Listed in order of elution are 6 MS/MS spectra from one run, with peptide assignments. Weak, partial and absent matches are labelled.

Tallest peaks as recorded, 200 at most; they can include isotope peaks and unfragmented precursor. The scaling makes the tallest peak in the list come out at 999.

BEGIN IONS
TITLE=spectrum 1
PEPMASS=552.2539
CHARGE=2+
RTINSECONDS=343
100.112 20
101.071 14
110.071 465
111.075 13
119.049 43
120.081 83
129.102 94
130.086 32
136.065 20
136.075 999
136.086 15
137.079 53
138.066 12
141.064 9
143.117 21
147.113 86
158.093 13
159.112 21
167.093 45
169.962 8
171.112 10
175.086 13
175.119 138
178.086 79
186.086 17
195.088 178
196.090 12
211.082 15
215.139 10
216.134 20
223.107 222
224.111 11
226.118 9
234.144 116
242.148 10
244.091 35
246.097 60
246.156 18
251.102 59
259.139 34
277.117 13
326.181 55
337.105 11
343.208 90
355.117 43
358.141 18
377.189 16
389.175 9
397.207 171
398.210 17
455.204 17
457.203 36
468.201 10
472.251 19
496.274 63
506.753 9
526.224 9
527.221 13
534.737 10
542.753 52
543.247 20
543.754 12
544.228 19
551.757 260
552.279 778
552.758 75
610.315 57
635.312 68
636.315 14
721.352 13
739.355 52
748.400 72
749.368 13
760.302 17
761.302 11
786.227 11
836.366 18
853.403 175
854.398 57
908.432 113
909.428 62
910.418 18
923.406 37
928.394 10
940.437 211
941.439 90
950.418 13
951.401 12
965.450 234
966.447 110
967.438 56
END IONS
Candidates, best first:
  YSNQ(+0.98)NVYSK (prob. 0.95)
Intensity explained: 42%
Organism: Dictyostelium discoideum
Precursor neutral mass: 1102.493 Da
Residues the ladder does not order: none
Ion assignments: 129.102 is y1-H2O, 130.086 is y1-NH3, 136.075 is Y immonium, 137.079 is Y immonium isotope, 147.113 is y1, 216.134 is y2-H2O, 223.107 is a2, 224.111 is a2 isotope, 234.144 is y2, 244.091 is int. NQ(+0.98), 251.102 is b2, 397.207 is y3, 398.210 is y3 isotope, 457.203 is int. NQ(+0.98)NV, 496.274 is y4, 543.247 is precursor-H2O 2+, 543.754 is precursor-H2O 2+ isotope, 610.315 is y5, 721.352 is y6-H2O, 739.355 is y6, 853.403 is y7, 854.398 is y7 isotope, 923.406 is y8-NH3, 940.437 is y8, 941.439 is y8 isotope

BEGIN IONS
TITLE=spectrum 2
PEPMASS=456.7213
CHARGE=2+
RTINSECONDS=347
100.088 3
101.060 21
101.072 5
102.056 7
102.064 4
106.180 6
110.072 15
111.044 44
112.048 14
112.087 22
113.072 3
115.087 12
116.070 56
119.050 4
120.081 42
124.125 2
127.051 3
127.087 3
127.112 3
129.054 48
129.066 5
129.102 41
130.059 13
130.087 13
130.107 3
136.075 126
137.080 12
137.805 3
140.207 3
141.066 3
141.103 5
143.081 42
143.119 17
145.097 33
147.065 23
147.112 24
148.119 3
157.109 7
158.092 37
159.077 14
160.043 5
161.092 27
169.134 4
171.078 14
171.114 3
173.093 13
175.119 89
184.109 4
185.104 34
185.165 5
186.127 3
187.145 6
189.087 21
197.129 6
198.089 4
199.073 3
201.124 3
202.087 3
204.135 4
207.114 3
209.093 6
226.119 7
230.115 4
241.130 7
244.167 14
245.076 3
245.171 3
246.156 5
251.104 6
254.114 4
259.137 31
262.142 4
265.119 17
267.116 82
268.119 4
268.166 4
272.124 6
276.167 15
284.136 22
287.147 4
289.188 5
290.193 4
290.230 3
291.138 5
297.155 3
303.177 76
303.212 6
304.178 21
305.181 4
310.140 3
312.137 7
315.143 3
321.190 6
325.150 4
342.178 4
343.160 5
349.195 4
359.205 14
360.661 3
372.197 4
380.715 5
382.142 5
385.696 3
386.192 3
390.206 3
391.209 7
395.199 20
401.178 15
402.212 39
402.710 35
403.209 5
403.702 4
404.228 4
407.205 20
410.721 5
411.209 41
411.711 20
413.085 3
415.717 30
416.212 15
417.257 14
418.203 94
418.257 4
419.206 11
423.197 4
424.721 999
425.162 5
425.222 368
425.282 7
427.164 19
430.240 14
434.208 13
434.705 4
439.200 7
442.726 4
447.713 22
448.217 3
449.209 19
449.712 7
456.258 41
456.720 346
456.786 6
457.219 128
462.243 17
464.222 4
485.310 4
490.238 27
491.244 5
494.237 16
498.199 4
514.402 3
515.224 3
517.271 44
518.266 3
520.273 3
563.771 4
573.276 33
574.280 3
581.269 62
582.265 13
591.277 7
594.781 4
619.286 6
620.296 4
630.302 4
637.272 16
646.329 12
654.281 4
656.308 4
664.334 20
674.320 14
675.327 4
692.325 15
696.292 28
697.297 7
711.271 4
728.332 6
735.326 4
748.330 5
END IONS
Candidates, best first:
  (+27.99)-RFSAM(+15.99)TR (prob. 0.35)
Precursor neutral mass: 911.428 Da
Ion assignments: 112.087 is R-NH3 immonium, 120.081 is F immonium, 157.109 is a1, 158.092 is y1-NH3, 175.119 is y1, 185.104 is b1, 259.137 is y2-NH3, 276.167 is y2, 291.138 is y5 2+, 310.140 is b5-H2O 2+, 315.143 is b2-NH3, 359.205 is y3-CH4SO, 360.661 is b6-H2O 2+, 391.209 is a3, 423.197 is y3, 424.721 is precursor-CH4SO 2+, 425.222 is precursor-CH4SO 2+ isotope, 430.240 is y4-CH4SO, 447.713 is precursor-H2O 2+, 448.217 is precursor-H2O 2+ isotope, 456.720 is precursor 2+, 457.219 is precursor 2+ isotope, 462.243 is a4, 490.238 is b4, 491.244 is b4 isotope, 494.237 is y4, 517.271 is y5-CH4SO, 573.276 is b5-CH4SO, 574.280 is b5-CH4SO isotope, 581.269 is y5, 637.272 is b5, 664.334 is y6-CH4SO, 674.320 is b6-CH4SO, 675.327 is b6-CH4SO isotope, 728.332 is y6

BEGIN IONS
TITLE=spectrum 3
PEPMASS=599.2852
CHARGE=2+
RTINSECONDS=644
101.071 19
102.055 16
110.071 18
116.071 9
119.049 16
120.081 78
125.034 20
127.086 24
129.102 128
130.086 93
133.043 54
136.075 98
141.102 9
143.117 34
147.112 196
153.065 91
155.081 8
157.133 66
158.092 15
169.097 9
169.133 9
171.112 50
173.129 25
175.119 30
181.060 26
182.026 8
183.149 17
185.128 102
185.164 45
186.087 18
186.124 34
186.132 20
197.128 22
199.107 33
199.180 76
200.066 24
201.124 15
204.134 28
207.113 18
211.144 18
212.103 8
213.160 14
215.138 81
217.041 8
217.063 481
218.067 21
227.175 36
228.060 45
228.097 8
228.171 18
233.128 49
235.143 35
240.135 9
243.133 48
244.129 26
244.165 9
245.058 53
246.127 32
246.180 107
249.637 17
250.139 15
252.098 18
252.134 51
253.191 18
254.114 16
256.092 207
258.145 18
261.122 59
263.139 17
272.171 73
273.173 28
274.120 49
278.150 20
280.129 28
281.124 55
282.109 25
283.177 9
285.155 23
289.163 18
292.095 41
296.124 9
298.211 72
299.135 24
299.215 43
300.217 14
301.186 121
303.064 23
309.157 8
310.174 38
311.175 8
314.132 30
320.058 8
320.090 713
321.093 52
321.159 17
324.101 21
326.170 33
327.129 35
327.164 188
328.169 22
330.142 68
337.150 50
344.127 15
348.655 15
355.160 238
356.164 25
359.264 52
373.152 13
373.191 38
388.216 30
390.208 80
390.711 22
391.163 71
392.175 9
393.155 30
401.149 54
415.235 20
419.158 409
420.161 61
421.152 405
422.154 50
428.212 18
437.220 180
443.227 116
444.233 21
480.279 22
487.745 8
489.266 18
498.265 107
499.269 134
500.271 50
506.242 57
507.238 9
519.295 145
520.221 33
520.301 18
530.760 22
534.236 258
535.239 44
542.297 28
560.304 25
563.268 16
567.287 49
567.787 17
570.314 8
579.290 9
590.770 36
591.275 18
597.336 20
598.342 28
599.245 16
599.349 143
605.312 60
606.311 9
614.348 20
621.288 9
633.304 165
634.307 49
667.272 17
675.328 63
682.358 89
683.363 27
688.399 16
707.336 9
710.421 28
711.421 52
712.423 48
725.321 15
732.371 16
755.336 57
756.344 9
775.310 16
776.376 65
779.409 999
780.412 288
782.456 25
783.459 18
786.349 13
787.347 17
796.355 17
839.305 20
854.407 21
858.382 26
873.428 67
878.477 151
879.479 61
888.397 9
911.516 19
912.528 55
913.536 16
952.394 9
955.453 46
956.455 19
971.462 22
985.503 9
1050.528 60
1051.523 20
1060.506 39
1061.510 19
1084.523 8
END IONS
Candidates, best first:
  M(+15.99)D(+57.02)VPYC(+57.02)IVK (prob. 0.70)
Precursor neutral mass: 1196.556 Da
Ion assignments: 129.102 is y1-H2O, 130.086 is y1-NH3, 133.043 is C(cam) immonium, 136.075 is Y immonium, 147.112 is y1, 228.171 is y2-H2O, 246.180 is y2, 256.092 is b2-CH4SO, 292.095 is a2, 320.090 is b2, 321.093 is b2 isotope, 355.160 is b3-CH4SO, 356.164 is b3-CH4SO isotope, 359.264 is y3, 373.191 is int. C(+57.02)IV, 390.208 is y6 2+, 390.711 is y6 2+ isotope, 391.163 is a3, 401.149 is b3-H2O, 419.158 is b3, 420.161 is b3 isotope, 421.152 is int. PYC(+57.02), 422.154 is int. PYC(+57.02) isotope, 519.295 is y4, 520.221 is int. VPYC(+57.02), 520.301 is y4 isotope, 534.236 is int. PYC(+57.02)I, 535.239 is int. PYC(+57.02)I isotope, 567.287 is precursor-CH4SO 2+, 567.787 is precursor-CH4SO 2+ isotope, 590.770 is precursor-NH3 2+, 591.275 is precursor-NH3 2+ isotope, 633.304 is int. PYC(+57.02)IV, 634.307 is int. PYC(+57.02)IV isotope, 682.358 is y5, 683.363 is y5 isotope, 775.310 is b6-CH4SO, 779.409 is y6, 780.412 is y6 isotope, 839.305 is b6, 878.477 is y7, 879.479 is y7 isotope, 952.394 is b7, 1050.528 is y8, 1051.523 is y8 isotope

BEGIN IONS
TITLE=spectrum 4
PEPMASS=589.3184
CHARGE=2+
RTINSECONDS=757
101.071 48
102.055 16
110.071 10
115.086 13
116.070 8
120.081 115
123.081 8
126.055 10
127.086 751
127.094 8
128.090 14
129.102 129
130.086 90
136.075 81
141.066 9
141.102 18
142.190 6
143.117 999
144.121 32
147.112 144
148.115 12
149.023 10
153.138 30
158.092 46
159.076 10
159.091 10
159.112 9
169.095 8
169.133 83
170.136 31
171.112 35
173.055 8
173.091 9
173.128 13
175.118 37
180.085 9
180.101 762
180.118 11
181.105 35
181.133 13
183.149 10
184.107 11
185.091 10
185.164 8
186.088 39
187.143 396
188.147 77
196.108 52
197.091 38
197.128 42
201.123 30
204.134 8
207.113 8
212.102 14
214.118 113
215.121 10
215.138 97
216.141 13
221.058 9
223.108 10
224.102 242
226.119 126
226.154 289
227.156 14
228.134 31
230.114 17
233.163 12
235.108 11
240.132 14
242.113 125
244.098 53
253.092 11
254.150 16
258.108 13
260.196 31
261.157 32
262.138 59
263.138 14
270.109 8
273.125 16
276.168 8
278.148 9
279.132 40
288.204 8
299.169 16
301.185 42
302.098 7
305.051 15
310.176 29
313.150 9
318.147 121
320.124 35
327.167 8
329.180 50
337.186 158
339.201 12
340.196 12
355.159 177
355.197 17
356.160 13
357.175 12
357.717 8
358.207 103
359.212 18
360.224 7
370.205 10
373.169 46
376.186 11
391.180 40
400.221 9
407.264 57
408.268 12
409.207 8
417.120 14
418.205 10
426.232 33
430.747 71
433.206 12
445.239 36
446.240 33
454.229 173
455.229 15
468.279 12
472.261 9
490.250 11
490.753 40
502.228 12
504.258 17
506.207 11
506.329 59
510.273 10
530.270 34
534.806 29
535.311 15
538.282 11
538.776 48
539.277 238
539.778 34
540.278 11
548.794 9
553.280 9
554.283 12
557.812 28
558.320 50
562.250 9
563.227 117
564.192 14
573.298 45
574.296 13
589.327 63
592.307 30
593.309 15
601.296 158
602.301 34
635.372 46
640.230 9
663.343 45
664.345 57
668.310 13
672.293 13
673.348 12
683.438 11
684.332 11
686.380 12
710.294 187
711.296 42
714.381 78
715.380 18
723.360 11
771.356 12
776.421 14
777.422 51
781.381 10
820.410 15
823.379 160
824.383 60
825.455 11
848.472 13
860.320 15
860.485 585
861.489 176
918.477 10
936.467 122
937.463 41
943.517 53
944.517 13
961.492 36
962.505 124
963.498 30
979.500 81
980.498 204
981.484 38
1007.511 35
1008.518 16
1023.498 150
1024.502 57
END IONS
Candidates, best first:
  (+57.02)-IM(+15.99)PQEVFIK (prob. 0.90)
Intensity explained: 32%
Organism: Dictyostelium discoideum
Precursor neutral mass: 1176.622 Da
Residues the ladder does not order: P3-Q4
Ion assignments: 101.071 is Q immonium, 102.055 is E immonium, 120.081 is F immonium, 129.102 is y1-H2O, 130.086 is y1-NH3, 143.117 is a1, 144.121 is a1 isotope, 147.112 is y1, 148.115 is y1 isotope, 171.112 is b1, 254.150 is b2-CH4SO, 260.196 is y2, 318.147 is b2, 355.159 is int. PQE, 356.160 is int. PQE isotope, 357.175 is int. QEV, 360.224 is int. VFI, 376.186 is int. EVF, 407.264 is y3, 408.268 is y3 isotope, 430.747 is y7 2+, 454.229 is int. PQEV, 455.229 is int. PQEV isotope, 472.261 is y8-CH4SO 2+, 504.258 is y8 2+, 506.329 is y4, 601.296 is int. PQEVF, 602.301 is int. PQEVF isotope, 635.372 is y5, 672.293 is b5, 714.381 is int. PQEVFI, 715.380 is int. PQEVFI isotope, 860.485 is y7, 861.489 is y7 isotope, 943.517 is y8-CH4SO, 944.517 is y8-CH4SO isotope, 1007.511 is y8, 1008.518 is y8 isotope

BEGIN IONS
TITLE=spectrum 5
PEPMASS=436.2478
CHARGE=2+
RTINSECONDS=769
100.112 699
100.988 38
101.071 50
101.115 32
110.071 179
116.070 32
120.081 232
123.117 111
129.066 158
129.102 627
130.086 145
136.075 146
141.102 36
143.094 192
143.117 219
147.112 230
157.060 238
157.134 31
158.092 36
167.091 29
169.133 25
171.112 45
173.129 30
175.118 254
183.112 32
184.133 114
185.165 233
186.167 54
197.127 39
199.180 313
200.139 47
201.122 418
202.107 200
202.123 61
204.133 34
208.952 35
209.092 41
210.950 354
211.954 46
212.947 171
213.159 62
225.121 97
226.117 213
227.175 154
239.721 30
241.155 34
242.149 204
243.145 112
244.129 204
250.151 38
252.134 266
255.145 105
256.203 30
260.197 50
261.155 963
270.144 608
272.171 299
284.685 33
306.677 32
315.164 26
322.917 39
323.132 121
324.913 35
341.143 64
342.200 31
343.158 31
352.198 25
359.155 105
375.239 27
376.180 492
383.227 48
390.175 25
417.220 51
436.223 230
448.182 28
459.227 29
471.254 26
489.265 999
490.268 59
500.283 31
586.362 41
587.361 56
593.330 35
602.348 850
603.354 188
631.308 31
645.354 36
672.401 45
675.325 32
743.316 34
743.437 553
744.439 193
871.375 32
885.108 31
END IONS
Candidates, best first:
  (+27.99)-QIILDNK (prob. 0.85)
Intensity explained: 50%
Precursor neutral mass: 870.481 Da
Residues the ladder does not order: none
Ion assignments: 101.071 is Q immonium, 129.066 is a1, 129.102 is y1-H2O, 130.086 is y1-NH3, 147.112 is y1, 157.060 is b1, 199.180 is int. II-CO, 227.175 is int. II, 242.149 is a2, 243.145 is y2-H2O, 244.129 is y2-NH3, 252.134 is b2-H2O, 261.155 is y2, 270.144 is b2, 342.200 is int. ILD, 343.158 is int. LDN, 359.155 is y3-NH3, 376.180 is y3, 383.227 is b3, 471.254 is y4-H2O, 489.265 is y4, 490.268 is y4 isotope, 593.330 is b5-H2O, 602.348 is y5, 603.354 is y5 isotope

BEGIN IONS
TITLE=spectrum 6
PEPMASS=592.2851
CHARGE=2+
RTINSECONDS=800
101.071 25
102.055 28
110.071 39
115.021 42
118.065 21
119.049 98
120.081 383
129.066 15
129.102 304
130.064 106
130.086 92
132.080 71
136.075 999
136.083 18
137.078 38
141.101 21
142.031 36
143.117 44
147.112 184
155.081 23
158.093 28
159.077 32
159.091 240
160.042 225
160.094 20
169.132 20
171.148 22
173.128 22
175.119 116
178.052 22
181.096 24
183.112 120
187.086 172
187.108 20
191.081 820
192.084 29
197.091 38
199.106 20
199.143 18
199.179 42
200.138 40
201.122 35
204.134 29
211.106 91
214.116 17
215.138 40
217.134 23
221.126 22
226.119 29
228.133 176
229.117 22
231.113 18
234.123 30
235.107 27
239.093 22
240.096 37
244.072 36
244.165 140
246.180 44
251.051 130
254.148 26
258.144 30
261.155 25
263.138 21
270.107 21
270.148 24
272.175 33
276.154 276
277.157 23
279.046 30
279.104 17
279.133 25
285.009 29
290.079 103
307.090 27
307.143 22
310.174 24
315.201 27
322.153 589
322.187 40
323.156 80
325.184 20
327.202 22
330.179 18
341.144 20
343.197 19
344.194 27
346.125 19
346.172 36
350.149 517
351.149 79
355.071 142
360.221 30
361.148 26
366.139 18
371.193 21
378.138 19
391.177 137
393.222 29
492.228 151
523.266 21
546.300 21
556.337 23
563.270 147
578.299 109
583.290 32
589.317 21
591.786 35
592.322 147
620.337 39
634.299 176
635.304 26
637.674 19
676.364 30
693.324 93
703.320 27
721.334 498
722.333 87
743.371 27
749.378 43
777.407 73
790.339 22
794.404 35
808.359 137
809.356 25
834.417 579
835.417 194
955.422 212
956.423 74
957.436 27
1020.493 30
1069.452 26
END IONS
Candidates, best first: unassigned
Precursor neutral mass: 1182.556 Da

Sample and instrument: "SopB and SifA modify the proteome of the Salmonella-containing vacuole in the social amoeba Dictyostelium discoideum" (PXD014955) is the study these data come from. Species in the dataset: Dictyostelium discoideum and Salmonella enterica subsp. enterica serovar Typhimurium str. 14028S. Recorded for this sample: fraction: gel slice 7. Peptides were produced with trypsin as the protease. Instrument = Q Exactive; fragmentation = HCD.